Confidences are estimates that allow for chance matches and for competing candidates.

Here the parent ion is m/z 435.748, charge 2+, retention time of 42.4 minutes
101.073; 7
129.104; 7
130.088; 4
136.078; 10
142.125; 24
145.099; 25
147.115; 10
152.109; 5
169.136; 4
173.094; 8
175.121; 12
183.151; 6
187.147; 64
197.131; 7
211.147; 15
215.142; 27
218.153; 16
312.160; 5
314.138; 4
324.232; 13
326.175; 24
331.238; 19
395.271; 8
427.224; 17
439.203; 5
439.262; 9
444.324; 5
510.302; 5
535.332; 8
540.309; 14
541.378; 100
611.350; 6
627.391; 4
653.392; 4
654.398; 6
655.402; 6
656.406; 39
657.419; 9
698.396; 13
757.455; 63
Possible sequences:
1. TAYFQIK - fairly confident
Modifications: none; Elemental formula: C42H63N9O11; Calculated mass: 869.4647 Da; Bonds covered: 3 of 6; Species: Carnobacterium maltaromaticum; Residues whose order the peaks leave open: T1-A2, F4-I6
Ion assignments:
130.088 y1-NH3
136.078 imm. Y
145.099 a2
147.115 y1
173.094 b2
427.224 prec-NH3²⁺
535.332 y4
698.396 y5

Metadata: Sample conditions: material: bacterial cells; medium: meat simulation medium; time: exponential growth phase. Protease used: trypsin. Instrument = Q Exactive HF-X; fragmentation = HCD.